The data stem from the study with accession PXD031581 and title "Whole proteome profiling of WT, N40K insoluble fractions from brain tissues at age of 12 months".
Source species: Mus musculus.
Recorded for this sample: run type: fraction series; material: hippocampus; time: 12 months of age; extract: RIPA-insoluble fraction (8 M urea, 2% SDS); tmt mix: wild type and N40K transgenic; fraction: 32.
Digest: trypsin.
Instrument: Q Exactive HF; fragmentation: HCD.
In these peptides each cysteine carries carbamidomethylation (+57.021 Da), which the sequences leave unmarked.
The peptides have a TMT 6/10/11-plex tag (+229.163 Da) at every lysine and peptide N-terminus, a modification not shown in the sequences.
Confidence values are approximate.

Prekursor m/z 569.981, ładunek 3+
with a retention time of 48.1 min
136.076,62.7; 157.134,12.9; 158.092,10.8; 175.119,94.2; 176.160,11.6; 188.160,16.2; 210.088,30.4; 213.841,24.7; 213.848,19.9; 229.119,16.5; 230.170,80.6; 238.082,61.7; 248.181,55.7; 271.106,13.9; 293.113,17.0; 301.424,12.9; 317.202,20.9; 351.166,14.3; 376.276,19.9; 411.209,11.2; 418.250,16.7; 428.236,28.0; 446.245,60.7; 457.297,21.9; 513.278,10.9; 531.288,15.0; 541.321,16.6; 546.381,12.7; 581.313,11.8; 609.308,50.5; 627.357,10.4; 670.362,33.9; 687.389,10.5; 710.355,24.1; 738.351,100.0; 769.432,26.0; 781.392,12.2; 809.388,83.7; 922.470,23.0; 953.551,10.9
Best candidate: SQ(deam)YEALVEINRR - high, 99%
Chemical formula: C71[13C]4H123N20[15N]O24
Calculated monoisotopic mass: 1706.9154 Da
Explained intensity: 69%
Cleavages seen: 8 of 11
Neutral mass: 1706.921 Da
Peaks accounted for:
136.076,62.7 immonium Y; 157.134,12.9 ?; 158.092,10.8 y1-NH3+; 175.119,94.2 y1+; 176.160,11.6 ?; 188.160,16.2 ?; 210.088,30.4 ?; 213.841,24.7 ?; 213.848,19.9 ?; 229.119,16.5 int(VE); 230.170,80.6 intact tag; 238.082,61.7 ?; 248.181,55.7 ?; 271.106,13.9 ?; 293.113,17.0 int(Q(deam)Y); 301.424,12.9 ?; 317.202,20.9 b1+; 351.166,14.3 ?; 376.276,19.9 ?; 411.209,11.2 ?; 418.250,16.7 a2+; 428.236,28.0 b2-H2O+; 446.245,60.7 b2+; 457.297,21.9 ?; 513.278,10.9 int(EINR); 531.288,15.0 ?; 541.321,16.6 y4-NH3+; 546.381,12.7 ?; 581.313,11.8 a3+; 609.308,50.5 b3+; 627.357,10.4 ?; 670.362,33.9 y5-NH3+; 687.389,10.5 y5+; 710.355,24.1 a4+; 738.351,100.0 b4+; 769.432,26.0 y6-NH3+; 781.392,12.2 a5+; 809.388,83.7 b5+; 922.470,23.0 b6+; 953.551,10.9 y8-NH3+